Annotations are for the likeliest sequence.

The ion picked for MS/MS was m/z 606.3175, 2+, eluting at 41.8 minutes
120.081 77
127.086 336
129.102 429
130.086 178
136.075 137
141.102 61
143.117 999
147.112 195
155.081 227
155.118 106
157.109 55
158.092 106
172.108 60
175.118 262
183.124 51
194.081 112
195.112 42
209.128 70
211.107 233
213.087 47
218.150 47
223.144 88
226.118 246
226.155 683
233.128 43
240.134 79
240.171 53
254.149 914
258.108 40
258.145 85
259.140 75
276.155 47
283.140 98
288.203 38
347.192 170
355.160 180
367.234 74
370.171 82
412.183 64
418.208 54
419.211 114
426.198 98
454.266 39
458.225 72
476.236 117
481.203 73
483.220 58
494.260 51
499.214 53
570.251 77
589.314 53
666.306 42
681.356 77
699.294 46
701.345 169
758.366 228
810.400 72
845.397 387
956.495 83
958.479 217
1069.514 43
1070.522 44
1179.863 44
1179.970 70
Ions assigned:
- y1-H2O, 129.102
- y1-NH3, 130.086
- y1, 147.112
- a2, 226.155
- b2, 254.149
- y2-H2O, 258.145
- y2, 276.155
- int(GPQ), 283.140
- y3, 347.192
- int(PQE), 355.160
- b3, 367.234
- int(SGPQ), 370.171
- int(GPQE), 412.183
- int(PQEA), 426.198
- b4, 454.266
- y4-H2O, 458.225
- y4, 476.236
- b5-NH3, 494.260
- y6, 701.345
- y7, 758.366
- y8, 845.397
- y9, 958.479
- y10-NH3, 1069.514
- y10-NH3 iso1, 1070.522
Proposed peptide: [Delta:H(2)C(2)]-VQLSGPQEAEK
Certainty: 0.90
Modified residues: an acetaldehyde adduct on the N-terminus; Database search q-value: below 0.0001; Order taken from the database: V1-Q2, P6-Q7

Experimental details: The sample analysed here came from Homo sapiens. The sample was digested using trypsin. MS/MS on Q Exactive HF, fragmentation by HCD.